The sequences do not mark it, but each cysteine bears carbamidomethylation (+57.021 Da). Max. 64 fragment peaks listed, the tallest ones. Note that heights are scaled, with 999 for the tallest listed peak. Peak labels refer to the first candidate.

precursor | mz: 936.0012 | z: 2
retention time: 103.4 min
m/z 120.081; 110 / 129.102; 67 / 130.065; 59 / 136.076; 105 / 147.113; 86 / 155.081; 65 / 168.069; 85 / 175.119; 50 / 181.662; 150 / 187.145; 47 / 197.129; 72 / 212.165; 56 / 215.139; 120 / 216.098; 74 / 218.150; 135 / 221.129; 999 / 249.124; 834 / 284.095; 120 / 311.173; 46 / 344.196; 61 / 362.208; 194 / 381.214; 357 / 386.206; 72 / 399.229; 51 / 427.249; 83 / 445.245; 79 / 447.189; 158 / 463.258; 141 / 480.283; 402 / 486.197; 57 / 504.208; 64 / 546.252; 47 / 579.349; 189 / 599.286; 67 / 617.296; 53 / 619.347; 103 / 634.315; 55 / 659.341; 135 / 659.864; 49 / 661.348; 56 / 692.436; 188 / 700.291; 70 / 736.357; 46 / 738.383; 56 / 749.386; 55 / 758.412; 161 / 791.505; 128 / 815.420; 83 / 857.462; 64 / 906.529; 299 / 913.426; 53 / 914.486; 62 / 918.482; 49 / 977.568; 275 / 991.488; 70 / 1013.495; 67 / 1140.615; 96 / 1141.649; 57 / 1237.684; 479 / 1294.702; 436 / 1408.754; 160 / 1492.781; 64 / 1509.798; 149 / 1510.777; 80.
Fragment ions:
147.113 y1 +K
218.150 y2 +A
381.214 y3 +Y
480.283 y4 +V
579.349 y5 +V
692.436 y6 +L
791.505 y7 +V
906.529 y8 +D
977.568 y9 +A
1237.684 y11 +PY
619.347 y11^2+
1294.702 y12 +G
1408.754 y13 +N
1509.798 y14 +T
249.124 b2 +TF
362.208 b3 +I
463.258 b4 +T
634.315 b6 +NG
129.102 y1-H2O
1492.781 y14-NH3
344.196 b3-H2O
445.245 b4-H2O
617.296 b6-NH3
221.129 a2
155.081 internal-GP
187.145 internal-IT-CO
197.129 internal-IT-H2O
215.139 internal-IT
216.098 internal-TN
386.206 internal-ITNG
447.189 internal-PYAD
659.341 internal-PYADVL
120.081 immonium F
136.076 immonium Y
Potential peptides:
1) TFITNGPYADVLVVYAK	0.99
Modifications: none
Chemical formula: C89H135N19O25
Cleavages seen: 14 of 16
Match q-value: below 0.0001
Source protein: Probable acyl-CoA dehydrogenase FadE21 (fadE21, I6XFA9)
Protein positions: 174-190
Organism: Mycobacterium tuberculosis
Residues whose order the peaks leave open: T1-F2, P7-Y8

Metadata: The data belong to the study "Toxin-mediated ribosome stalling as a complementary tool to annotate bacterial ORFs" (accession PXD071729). The sample originates from Mycobacterium tuberculosis H37Rv. The digest was prepared with trypsin. Spectrometer: Orbitrap Eclipse.